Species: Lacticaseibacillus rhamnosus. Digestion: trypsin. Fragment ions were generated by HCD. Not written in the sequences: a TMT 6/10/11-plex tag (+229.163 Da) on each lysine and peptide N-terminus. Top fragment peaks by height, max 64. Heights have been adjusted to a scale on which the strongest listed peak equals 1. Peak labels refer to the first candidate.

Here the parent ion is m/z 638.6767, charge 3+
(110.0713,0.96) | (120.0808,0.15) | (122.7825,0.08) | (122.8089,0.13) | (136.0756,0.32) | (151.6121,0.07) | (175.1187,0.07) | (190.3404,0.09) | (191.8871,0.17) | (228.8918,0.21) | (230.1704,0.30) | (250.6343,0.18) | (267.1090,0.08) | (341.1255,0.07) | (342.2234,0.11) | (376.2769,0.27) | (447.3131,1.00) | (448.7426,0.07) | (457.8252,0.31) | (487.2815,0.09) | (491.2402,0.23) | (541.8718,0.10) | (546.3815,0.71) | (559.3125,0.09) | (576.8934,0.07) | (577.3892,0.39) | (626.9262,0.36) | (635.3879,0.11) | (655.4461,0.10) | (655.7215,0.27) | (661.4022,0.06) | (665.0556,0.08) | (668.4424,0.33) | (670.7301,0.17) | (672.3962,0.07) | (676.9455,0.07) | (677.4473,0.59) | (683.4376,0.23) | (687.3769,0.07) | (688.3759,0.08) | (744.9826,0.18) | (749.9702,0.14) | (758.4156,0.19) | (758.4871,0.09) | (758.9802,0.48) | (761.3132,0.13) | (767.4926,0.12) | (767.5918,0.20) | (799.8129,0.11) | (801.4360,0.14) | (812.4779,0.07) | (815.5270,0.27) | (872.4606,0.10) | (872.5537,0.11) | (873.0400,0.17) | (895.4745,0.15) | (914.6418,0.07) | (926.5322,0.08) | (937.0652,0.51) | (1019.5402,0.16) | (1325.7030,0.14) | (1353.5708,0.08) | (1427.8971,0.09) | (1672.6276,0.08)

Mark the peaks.
175.1187 is y(1) +R | 687.3769 is y(6) | 758.4156 is y(7) +A | 895.4745 is y(8) +H | 559.3125 is b(3) +TPM | 672.3962 is b(4) +L | 801.4360 is b(5) +E | 1019.5402 is b(7) +AF | 110.0713 is immonium H | 120.0808 is immonium F | 230.1704 is whole tag

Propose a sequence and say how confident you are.
  TPMLEAFHAADNVLR - firm, 99%
Probable second peptide in the scan: ITIKPAAVTYLNEHVAK (4+, m/z 639.64): 376.2769 is y(1) | 447.3131 is y(2) | 546.3815 is y(3) | 683.4376 is y(4) | 812.4779 is y(5) | 914.6418 is b(4)